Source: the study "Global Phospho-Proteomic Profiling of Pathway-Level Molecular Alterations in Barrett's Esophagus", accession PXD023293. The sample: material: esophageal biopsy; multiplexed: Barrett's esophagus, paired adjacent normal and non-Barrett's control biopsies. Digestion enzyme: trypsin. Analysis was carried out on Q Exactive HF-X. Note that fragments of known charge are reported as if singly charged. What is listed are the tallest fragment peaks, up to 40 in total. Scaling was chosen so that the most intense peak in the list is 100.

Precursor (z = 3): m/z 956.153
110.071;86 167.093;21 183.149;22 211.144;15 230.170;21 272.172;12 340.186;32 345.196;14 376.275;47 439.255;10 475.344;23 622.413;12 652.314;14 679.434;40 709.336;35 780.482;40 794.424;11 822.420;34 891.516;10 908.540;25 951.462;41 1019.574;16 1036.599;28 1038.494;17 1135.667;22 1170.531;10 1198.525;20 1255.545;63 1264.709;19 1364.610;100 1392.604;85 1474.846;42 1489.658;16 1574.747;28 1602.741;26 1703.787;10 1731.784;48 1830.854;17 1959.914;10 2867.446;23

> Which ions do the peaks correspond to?
376.275 y1, 475.344 y2, 622.413 y3, 679.434 y4, 780.482 y5, 908.540 y6, 1036.599 y7, 1135.667 y8, 1264.709 y9, 1474.846 y11, 345.196 b1, 652.314 b4, 709.336 b5, 822.420 b6, 951.462 b7, 1038.494 b8, 1198.525 b9, 1255.545 b10, 1392.604 b11, 1489.658 b12, 1602.741 b13, 1731.784 b14, 1830.854 b15, 891.516 y6-NH3, 1019.574 y7-NH3, 794.424 a6, 1170.531 a9, 1364.610 a11, 1574.747 a13, 1703.787 a14, 183.149 int. PI-CO, 211.144 int. PI, 340.186 int. PIE, 439.255 int. PIEV, 110.071 imm H, 230.170 whole tag

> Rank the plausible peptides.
{"[+229.1629]-DSGYGIESC[+57.0215]GHPIEVQQTGFVK[+229.1629]": "firm"}

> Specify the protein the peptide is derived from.
Desmoglein-3 (DSG3, P32926), residues 876 to 897.

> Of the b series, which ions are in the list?
b1, b4, b5, b6, b7, b8, b9, b10, b11, b12, b13, b14 and b15.

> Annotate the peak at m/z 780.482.
Identity of m/z 780.482: y5 - the last 5 residues (TGFVK), charge 1+.